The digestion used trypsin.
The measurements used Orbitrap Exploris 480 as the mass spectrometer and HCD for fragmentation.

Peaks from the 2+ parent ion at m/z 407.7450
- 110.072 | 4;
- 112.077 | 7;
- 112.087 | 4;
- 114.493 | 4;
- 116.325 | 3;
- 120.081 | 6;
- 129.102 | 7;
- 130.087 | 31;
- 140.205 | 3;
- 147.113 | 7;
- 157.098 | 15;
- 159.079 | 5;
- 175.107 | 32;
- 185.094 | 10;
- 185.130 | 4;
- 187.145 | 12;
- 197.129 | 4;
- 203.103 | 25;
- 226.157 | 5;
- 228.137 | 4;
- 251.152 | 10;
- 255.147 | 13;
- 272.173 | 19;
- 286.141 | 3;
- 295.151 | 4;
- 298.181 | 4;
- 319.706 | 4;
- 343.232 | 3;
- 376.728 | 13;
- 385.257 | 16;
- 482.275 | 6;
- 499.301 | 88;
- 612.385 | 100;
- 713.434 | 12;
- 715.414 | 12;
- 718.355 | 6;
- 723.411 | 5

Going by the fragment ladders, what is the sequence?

The precursor m/z of 407.7450 at charge 2+ translates to a neutral mass of 813.475 Da.

y ions in order from the C-terminus, measured from water plus a proton (19.018):
y2 272.173: +253.155 = a gap that may be P + R (this step gives no order)
y3 385.257: +113.084 = L/I
y4 499.301: +114.044 = N
y5 612.385: +113.084 = L/I
y6 713.434: +101.049 = T
Remainder from the last y ion to MH+: 101.05 = T

Combined: TTLNL<253.155>. These steps give only the mass of each gap. L = Leu or Ile.

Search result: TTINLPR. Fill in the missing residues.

253.155: PR, 253.154 by calculation
The peptide's calculated mass is 813.471 Da.

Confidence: firm
Peaks accounted for: 112.087 immonium R-NH3 | 175.107 a2+ | 185.094 b2-H2O+ | 203.103 b2+ | 255.147 y2-NH3+ | 272.173 y2+ | 298.181 b3-H2O+ | 385.257 y3+ | 482.275 y4-NH3+ | 499.301 y4+ | 612.385 y5+ | 713.434 y6+